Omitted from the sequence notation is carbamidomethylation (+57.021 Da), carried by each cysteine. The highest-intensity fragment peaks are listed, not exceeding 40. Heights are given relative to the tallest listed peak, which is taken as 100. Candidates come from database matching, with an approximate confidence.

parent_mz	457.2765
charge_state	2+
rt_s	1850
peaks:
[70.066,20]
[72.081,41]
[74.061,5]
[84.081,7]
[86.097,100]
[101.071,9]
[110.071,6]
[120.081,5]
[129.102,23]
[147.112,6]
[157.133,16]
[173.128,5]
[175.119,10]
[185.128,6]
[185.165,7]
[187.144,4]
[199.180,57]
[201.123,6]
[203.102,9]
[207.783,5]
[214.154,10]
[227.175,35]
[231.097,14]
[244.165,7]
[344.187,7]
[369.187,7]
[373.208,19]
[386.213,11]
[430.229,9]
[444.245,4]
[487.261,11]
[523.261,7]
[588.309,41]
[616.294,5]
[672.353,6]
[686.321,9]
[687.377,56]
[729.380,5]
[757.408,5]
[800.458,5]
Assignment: LLVTTPNR [high]
Chemical formula: C40H72N12O12
Precursor error: -0.9 ppm
Explained intensity: 69%
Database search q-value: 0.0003
Species: Amycolatopsis mediterranei
Precursor neutral mass: 912.538 Da
Order not shown by the fragments: P6-N7
Peak annotations:
70.066	immonium P
72.081	immonium V
74.061	immonium T
86.097	immonium L/I
173.128	int VT-CO
175.119	y1
199.180	a2
201.123	int VT
203.102	int TT
227.175	b2
344.187	y6++
369.187	y3-NH3
386.213	y3
487.261	y4
588.309	y5
687.377	y6
800.458	y7

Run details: Species: Amycolatopsis mediterranei S699. Recorded for this sample: material: cells. enzyme=trypsin. Spectrometer: Q Exactive.